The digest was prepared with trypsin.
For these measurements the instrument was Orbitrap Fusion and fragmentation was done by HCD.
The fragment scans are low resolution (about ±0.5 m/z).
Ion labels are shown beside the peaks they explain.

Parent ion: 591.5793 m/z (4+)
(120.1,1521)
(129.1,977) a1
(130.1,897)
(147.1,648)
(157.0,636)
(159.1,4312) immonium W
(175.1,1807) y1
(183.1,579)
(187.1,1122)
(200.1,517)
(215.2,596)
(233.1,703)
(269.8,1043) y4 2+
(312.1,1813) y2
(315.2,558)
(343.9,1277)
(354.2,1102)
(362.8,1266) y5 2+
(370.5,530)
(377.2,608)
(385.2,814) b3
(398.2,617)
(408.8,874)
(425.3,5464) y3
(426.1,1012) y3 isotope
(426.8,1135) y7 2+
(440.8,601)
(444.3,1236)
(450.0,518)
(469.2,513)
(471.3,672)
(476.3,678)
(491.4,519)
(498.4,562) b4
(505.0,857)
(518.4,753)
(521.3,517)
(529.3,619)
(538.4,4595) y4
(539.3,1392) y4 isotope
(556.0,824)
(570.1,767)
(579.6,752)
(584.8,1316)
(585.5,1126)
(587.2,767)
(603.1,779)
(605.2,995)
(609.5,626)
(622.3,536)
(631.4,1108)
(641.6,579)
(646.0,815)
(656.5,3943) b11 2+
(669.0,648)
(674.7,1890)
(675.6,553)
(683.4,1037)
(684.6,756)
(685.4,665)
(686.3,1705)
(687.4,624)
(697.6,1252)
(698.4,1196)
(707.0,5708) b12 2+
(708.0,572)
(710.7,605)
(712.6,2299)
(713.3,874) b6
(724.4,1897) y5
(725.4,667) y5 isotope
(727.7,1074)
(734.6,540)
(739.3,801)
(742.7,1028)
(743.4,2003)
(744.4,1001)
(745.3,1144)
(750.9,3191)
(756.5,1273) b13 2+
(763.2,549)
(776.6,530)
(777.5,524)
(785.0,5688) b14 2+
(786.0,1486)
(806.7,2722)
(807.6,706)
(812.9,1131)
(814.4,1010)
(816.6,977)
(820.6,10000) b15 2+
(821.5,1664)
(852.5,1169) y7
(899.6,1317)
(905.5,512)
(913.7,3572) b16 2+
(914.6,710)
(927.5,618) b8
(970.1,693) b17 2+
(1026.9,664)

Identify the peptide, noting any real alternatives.
* RIDLSQVDRIDTVGAWLIHR - 99%

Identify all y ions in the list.
y1, y2, y3, y4, y5 and y7.

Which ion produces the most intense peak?
The signal at m/z 820.6 corresponds to b15 2+, namely the first 15 residues (RIDLSQVDRIDTVGA), charge 2+.